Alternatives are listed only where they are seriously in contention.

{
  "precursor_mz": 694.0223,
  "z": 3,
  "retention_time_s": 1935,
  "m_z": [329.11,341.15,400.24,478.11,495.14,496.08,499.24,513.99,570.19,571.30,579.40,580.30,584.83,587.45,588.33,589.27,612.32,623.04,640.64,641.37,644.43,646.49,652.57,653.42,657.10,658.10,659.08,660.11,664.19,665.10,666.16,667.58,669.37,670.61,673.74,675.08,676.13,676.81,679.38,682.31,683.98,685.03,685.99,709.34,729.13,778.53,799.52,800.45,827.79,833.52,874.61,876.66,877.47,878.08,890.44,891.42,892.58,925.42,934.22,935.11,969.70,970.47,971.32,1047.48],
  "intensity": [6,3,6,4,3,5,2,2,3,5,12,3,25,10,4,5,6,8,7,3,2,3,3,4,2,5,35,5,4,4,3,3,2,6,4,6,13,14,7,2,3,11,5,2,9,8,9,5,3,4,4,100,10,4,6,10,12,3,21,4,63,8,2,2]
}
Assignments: 729.13 y(15)^2; 778.53 y(16)^2 +V; 876.66 y(18)^2 +PV; 584.83 y(18)^3; 934.22 y(19)^2 +D; 969.70 y(20)^2 +A; 329.11 b(4)
Best match: AAADPVVETTAEPAAGDAKPAK - 0.90
Elemental formula: C89H146N24O33
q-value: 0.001

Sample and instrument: enzyme=trypsin. Precursor fragmentation: CID. Fragment m/z values are accurate only to about 0.5.